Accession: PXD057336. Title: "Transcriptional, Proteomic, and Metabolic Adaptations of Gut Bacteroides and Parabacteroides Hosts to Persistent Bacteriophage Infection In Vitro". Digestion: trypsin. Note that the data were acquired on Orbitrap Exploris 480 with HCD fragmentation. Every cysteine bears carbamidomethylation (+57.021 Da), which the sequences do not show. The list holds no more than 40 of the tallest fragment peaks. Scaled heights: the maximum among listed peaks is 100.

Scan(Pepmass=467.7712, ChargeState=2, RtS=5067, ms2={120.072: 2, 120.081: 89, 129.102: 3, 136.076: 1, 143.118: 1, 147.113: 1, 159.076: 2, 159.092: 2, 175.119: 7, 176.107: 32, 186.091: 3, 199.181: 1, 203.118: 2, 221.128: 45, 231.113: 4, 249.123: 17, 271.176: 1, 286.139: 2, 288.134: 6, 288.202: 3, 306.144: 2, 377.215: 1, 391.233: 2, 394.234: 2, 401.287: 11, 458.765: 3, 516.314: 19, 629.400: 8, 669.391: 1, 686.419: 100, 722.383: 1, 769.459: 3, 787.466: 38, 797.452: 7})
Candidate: FTGLDLLR
Confidence: secure, 99%
Other possibilities: -
Calculated monoisotopic mass: 933.5284 Da; Mass error: -0.6 ppm; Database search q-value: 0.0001; Measured neutral mass: 933.528 Da
Peak identities: {"y1": 175.119, "y2": 288.202, "y3": 401.287, "y4": 516.314, "y5": 629.400, "y6": 686.419, "y7": 787.466, "y7²⁺": 394.234, "b2": 249.123, "b3": 306.144, "y2-NH3": 271.176, "y6-NH3": 669.391, "y7-H2O": 769.459, "b2-H2O": 231.113, "b3-H2O": 288.134, "a2": 221.128, "precursor-H2O²⁺": 458.765, "int TG": 159.076, "int GLD": 286.139, "Imm-F": 120.081}